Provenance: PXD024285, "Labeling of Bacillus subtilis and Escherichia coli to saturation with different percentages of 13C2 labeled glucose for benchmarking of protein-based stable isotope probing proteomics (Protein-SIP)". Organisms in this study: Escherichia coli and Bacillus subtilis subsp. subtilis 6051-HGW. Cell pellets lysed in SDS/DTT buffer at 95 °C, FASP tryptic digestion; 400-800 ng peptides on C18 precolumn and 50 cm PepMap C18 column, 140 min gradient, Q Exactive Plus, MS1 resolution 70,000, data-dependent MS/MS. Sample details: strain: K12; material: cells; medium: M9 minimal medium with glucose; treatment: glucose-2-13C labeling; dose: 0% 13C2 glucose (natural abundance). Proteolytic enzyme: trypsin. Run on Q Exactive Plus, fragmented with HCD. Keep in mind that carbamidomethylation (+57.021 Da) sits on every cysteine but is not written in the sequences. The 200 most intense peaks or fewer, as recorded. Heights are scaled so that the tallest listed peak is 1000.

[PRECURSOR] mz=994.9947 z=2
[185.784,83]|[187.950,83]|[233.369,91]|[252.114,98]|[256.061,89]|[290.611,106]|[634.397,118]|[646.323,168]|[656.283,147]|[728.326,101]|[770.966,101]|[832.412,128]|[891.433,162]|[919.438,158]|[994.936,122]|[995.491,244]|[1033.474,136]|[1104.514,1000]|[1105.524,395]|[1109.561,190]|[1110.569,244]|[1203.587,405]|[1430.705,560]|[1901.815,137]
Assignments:
646.323: y6
832.412: y7 +W
919.438: y8 +S
1033.474: y9 +N
1104.514: y10 +A
1203.587: y11 +V
1430.705: y13 +NL
656.283: b7-NH3
1105.524: y10 isotope
Sequence: GTTEGINLVANSWGNSNVR [90%]
Modified residues: none | Chemical formula: C83H133N27O30 | Calculated monoisotopic mass: 1987.9712 Da | Intensity explained: 61% | Cleavages seen: 7 of 18 | Protein: Cysteine desulfurase (sufS, Q7ADI4) | Location: 93-111 | Species: Escherichia coli | Neutral mass: 1987.975 Da